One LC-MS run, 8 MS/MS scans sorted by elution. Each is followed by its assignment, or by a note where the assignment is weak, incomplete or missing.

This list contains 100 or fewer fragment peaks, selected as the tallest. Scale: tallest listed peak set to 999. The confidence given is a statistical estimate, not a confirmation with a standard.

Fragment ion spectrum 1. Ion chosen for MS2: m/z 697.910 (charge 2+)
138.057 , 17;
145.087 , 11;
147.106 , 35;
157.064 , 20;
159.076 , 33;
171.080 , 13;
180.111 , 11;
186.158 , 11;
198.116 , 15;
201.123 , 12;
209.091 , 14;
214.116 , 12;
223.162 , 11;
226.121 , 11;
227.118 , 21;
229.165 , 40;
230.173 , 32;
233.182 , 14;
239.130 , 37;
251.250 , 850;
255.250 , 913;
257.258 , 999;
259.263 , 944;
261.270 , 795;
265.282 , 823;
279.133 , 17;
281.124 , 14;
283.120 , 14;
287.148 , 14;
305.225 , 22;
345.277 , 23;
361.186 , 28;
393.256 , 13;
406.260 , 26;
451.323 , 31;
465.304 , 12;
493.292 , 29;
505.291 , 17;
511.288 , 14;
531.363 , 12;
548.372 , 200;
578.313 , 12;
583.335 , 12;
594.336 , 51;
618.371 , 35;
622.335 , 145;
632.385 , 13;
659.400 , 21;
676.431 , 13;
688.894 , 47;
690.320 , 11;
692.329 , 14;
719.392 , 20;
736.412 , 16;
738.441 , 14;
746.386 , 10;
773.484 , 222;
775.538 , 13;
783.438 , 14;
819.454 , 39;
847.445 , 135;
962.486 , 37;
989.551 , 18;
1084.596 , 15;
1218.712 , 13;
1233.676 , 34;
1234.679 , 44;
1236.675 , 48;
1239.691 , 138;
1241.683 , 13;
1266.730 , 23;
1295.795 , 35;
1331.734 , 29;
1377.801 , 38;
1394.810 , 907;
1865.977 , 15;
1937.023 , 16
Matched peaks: {"y1": 451.323, "y2": 548.372, "y3": 676.431, "y4": 773.484, "y6": 989.551, "b1": 406.260, "b2": 493.292, "b3": 622.335, "b4": 719.392, "b5": 847.445, "y3-17": 659.400, "a2": 465.304, "a3": 594.336, "a5": 819.454, "precursor-18^2": 688.894, "precursor": 1394.810}
Proposed peptide: (+304.21)-TSEPQPK(+304.21)
Confidence: strong
Modified residues: a TMTpro tag on the N-terminus and a TMTpro tag on K7 | Residues the ladder does not order: none

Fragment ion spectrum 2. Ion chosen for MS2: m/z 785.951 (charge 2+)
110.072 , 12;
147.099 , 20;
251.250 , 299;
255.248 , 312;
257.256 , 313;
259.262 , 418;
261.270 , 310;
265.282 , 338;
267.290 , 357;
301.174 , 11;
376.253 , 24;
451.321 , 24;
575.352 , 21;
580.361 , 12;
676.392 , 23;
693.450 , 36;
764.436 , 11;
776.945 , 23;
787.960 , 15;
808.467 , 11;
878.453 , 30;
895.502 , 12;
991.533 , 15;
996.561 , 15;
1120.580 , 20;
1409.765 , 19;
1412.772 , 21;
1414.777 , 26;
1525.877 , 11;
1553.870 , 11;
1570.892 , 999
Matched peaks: {"y1": 451.321, "y2": 580.361, "y3": 693.450, "y4": 808.467, "y5": 895.502, "y6": 996.561, "b1": 376.253, "b3": 575.352, "b4": 676.392, "b6": 878.453, "b7": 991.533, "b8": 1120.580, "precursor-18^2": 776.945, "precursor": 1570.892}
Proposed peptide: (+304.21)-AAQTSDLEK(+304.21)
Confidence: strong
Modified residues: a TMTpro tag on the N-terminus and a TMTpro tag on K9 | Residues the ladder does not order: A2-Q3

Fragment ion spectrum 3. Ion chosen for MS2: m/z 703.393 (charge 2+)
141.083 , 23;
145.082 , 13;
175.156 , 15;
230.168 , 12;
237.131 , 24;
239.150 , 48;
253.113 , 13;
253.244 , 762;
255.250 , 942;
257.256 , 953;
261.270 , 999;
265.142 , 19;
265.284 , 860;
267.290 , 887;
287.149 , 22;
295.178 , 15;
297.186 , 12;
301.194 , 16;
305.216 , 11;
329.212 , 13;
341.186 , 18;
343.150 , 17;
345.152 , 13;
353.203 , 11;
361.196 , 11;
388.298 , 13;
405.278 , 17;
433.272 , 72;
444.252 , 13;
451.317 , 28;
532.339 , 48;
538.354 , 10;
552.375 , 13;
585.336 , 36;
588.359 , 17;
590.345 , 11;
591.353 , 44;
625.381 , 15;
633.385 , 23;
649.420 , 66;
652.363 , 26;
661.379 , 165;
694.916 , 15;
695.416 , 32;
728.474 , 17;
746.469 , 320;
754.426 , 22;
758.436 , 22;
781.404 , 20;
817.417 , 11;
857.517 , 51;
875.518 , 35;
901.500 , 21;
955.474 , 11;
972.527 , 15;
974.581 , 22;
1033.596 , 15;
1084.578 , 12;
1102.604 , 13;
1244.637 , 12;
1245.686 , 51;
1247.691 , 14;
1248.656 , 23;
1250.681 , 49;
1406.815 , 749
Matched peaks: {"y1": 451.317, "y2": 538.354, "y3": 625.381, "y4": 754.426, "y5": 901.500, "y6": 972.527, "b3": 652.363, "b4": 781.404, "b6": 955.474, "cleaved tag": 305.216}
Proposed peptide: (+304.21)-EAFESSK(+304.21)
Confidence: strong
Modified residues: a TMTpro tag on the N-terminus and a TMTpro tag on K7 | Residues the ladder does not order: none
Likely co-fragmented peptide: (+304.21)-QVEPPTK(+304.21), 2+, precursor 703.93. Ions: b2 532.339, y3 649.420, b3 661.379, y4 746.469, b4 758.436, y5 875.518, y6 974.581

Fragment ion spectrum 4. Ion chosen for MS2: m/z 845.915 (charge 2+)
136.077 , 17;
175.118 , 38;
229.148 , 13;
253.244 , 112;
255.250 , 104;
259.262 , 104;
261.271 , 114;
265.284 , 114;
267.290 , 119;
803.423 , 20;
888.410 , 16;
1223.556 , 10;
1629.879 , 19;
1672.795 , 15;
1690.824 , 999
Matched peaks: {"y1": 175.118, "y7": 803.423, "y11": 1223.556, "b5": 888.410, "precursor": 1690.824, "Imm-Y": 136.077}
Proposed peptide: (+304.21)-YMSSDTTSPELR
Confidence: strong
Modified residues: a TMTpro tag on the N-terminus | Protein match: Paired amphipathic helix protein Sin3a (Sin3a, G3H0F0) | Residues the ladder does not order: M2-D5, T6-L11

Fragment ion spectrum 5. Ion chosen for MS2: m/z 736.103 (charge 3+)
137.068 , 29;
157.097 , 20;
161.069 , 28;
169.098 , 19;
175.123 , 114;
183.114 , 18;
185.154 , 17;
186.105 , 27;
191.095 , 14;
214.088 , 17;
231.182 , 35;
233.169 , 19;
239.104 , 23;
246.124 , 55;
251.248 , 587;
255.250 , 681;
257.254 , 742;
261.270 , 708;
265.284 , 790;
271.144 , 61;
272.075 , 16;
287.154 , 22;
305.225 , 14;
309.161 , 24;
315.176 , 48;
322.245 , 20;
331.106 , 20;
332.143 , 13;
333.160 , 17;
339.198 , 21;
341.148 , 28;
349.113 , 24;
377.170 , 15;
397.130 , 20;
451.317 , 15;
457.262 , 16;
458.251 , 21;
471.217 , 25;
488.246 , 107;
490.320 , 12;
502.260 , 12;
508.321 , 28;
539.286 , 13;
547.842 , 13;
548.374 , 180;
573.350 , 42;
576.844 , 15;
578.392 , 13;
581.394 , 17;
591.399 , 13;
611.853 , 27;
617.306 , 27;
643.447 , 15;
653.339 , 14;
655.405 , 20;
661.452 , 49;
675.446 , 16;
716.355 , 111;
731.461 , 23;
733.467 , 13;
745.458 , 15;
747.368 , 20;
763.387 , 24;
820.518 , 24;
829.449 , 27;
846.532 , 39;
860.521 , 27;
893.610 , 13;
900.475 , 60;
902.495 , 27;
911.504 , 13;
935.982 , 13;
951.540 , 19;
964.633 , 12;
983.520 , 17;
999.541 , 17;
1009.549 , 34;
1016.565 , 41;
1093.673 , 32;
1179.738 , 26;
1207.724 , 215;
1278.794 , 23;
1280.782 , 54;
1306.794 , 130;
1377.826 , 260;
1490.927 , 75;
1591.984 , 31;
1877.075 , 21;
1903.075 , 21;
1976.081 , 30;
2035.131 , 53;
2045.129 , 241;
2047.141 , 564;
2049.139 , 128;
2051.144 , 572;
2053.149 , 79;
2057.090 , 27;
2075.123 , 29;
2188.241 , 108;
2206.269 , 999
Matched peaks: {"y4": 488.246, "y6": 716.355, "y7": 829.449, "y8": 900.475, "y9": 999.541, "b3": 893.610, "b4": 964.633, "b5": 1093.673, "b6": 1207.724, "b7": 1306.794, "b8": 1377.826, "b9": 1490.927, "b14^2": 1016.565, "y4-17": 471.217, "a7": 1278.794, "precursor": 2206.269}
Proposed peptide: (+304.21)-K(+304.21)VGAENVAIVEPSER
Confidence: strong
Modified residues: a TMTpro tag on the N-terminus and a TMTpro tag on K1 | Residues the ladder does not order: K1-G3, V10-E11, P12-E14

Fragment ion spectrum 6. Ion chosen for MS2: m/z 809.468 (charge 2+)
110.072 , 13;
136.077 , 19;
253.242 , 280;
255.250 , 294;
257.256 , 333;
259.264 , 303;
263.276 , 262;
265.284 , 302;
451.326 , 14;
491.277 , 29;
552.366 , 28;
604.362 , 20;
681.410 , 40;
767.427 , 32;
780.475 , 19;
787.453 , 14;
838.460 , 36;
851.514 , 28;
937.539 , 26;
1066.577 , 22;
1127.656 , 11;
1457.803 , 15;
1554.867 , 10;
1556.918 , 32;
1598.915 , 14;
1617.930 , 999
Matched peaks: {"y1": 451.326, "y2": 552.366, "y3": 681.410, "y4": 780.475, "y5": 851.514, "y7": 1127.656, "b2": 491.277, "b3": 604.362, "b4": 767.427, "b5": 838.460, "b6": 937.539, "b7": 1066.577, "precursor": 1617.930, "Imm-Y": 136.077}
Proposed peptide: (+304.21)-ADLYAVETK(+304.21)
Confidence: strong
Modified residues: a TMTpro tag on the N-terminus and a TMTpro tag on K9 | Protein match: Omega-amidase NIT2 (Nit2, A0A9J7GYQ6) | Residues the ladder does not order: A1-D2

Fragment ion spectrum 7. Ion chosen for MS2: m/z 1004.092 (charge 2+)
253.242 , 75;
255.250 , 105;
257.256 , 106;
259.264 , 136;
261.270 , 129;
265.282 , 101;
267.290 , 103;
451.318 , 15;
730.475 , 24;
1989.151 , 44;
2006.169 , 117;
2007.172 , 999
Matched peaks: {"y1": 451.318, "b4": 730.475, "precursor": 2007.172}
Proposed peptide: (+304.21)-QALIQEQEAQIK(+304.21)
Confidence: weak

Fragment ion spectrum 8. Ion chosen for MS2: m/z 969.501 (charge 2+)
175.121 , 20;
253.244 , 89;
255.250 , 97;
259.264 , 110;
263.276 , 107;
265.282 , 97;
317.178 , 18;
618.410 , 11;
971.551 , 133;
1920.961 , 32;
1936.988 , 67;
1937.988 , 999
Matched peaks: {"y1": 175.121, "precursor": 1937.988}
Proposed peptide: (+304.21)-DLANGSITWADVESR
Confidence: weak

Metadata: Sample from Cricetulus griseus. The sample: run type: fraction series; strain: CHO-K1 GS; material: cells; extract: tryptic peptides, high pH reversed-phase fraction; fraction: fraction 2. Protease used: trypsin. Acquired on timsTOF Pro.